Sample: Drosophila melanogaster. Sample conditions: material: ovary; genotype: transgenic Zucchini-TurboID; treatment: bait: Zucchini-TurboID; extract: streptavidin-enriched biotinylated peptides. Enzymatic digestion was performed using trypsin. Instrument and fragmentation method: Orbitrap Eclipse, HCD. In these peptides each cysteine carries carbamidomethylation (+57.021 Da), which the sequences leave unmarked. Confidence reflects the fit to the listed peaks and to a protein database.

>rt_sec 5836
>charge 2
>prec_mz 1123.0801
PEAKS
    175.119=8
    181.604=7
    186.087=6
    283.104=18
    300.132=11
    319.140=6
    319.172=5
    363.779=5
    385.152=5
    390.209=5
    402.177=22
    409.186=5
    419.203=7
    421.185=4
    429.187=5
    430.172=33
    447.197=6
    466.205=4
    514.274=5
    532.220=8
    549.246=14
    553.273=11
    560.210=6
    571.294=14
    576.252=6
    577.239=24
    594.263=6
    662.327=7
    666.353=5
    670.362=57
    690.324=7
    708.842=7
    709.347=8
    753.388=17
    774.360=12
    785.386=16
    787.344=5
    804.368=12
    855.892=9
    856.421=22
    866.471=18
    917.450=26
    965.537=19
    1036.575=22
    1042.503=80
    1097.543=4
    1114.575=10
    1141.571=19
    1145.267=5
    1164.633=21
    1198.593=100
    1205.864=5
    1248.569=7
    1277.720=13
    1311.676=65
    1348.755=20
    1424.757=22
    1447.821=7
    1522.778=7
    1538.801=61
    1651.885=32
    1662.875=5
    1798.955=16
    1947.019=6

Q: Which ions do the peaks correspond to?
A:
175.119,y1
514.274,y6
571.294,y7
670.362,y8
785.386,y9
856.421,y10
1042.503,y11
1141.571,y12
1198.593,y13
1311.676,y14
1424.757,y15
1538.801,y16
1651.885,y17
1798.955,y18
186.087,b2
300.132,b3
447.197,b4
594.263,b5
283.104,b3-NH3
429.187,b4-H2O
430.172,b4-NH3
576.252,b5-H2O
577.239,b5-NH3
690.324,b6-NH3
804.368,b7-NH3
917.450,b8-NH3
419.203,a4
319.140,GNF internal
409.186,NFF internal
466.205,GNFF internal

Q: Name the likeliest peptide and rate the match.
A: QGNFFINLLGVWADVGGGGPAR 99%

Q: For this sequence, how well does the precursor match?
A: The expected m/z is 1123.0793, making the error +0.7 ppm.

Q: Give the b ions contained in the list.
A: b2, b3, b4 and b5.